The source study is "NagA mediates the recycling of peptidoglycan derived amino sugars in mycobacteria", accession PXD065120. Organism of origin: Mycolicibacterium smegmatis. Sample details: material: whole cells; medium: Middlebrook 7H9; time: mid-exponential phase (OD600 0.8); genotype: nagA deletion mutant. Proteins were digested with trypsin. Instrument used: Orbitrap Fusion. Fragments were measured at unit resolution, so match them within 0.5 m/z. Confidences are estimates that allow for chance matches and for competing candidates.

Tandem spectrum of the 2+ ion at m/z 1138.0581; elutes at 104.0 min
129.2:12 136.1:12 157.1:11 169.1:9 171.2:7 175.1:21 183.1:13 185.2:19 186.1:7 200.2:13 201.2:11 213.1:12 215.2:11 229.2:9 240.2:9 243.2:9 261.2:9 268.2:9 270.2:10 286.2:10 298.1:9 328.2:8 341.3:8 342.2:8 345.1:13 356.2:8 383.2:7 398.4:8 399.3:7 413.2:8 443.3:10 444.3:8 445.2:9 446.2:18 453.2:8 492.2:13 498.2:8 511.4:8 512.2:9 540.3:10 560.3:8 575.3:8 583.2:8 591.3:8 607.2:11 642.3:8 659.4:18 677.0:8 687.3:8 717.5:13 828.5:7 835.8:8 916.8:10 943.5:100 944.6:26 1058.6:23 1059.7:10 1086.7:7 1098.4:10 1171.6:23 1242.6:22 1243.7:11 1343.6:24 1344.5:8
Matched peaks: 943.5 [y9+]; 944.6 [y9+ M+1]; 1343.6 [y13+]; 1058.6 [y10+]; 1171.6 [y11+]; 1242.6 [y12+]; 175.1 [y1+]; 185.2 [a2+]; 446.2 [y4+]; 717.5 [y7+]; 213.1 [b2+]; 157.1 [y1-H2O+]; 1243.7 [y12+ M+1]; 1059.7 [y10+ M+1]; 540.3 [b5-NH3+]; 443.3 [b4+]; 575.3 [y5+]; 687.3 [b6-NH3+]; 1344.5 [y13+ M+1]; 328.2 [b3+]; 1086.7 [b10-H2O+]; 828.5 [y8-H2O+]
First choice: LVDDNFDLTALDPEAAEGLTR, 99%
Chemical formula: C98H155N25O37
Intensity explained: 50%
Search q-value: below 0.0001
Protein: Putative S-adenosyl-L-methionine-dependent methyltransferase MSMEG_1482/MSMEI_1446 (MSMEG_1482, A0QSH6)
Species: Mycolicibacterium smegmatis
Order not fixed by the main ion series: L1-V2, N5-L8, P13-E14, G18-T20